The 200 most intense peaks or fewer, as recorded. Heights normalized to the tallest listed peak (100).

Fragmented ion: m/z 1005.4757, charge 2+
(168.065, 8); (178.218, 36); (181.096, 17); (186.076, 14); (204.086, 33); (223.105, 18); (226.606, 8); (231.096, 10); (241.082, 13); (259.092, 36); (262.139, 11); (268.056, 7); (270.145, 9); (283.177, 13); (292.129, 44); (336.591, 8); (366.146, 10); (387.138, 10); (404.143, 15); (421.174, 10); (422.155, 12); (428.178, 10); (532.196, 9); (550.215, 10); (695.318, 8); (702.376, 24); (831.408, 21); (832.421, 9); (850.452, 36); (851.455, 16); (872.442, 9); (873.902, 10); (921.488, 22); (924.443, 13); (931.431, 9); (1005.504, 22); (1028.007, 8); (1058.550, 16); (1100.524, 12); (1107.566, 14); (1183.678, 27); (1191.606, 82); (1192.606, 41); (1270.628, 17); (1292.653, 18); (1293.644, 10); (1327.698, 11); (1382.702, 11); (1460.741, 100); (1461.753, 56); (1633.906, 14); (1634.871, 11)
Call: EEYQPATPGLGMFVEVKD (confidence 0.90)
PTMs: none
Theoretical neutral mass: 2008.9452 Da
Explained intensity: 43%
Protein match: Transmembrane emp24 domain-containing protein 9 (TMED9, Q9BVK6)
Species: Homo sapiens
Measured neutral mass: 2008.937 Da
Residues the ladder does not order: P5-A6, P8-L10, G11-V16, K17-D18
Fragment ions:
y2 +KD: 262.139
y8: 924.443
y11 +PGL: 1191.606
y12 +T: 1292.653
y14 +PA: 1460.741
b2 +EE: 259.092
b3 +Y: 422.155
b4 +Q: 550.215
b2-H2O: 241.082
b3-H2O: 404.143
a2: 231.096
internal-PAT: 270.145
internal-EYQ: 421.174
y11 M+1: 1192.606
y14 M+1: 1461.753

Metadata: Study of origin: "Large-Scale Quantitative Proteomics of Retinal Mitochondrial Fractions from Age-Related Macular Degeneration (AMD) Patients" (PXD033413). This one is from Homo sapiens. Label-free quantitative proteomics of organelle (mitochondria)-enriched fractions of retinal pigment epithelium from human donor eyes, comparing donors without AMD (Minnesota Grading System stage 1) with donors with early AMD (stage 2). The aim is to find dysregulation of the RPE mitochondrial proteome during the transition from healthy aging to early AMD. Recorded for this sample: material: retinal pigment epithelium, organelle-enriched fraction; clinical group: early AMD (Minnesota Grading System stage 2). Digestion of the proteins employed trypsin. Which instrument? Orbitrap Fusion Lumos.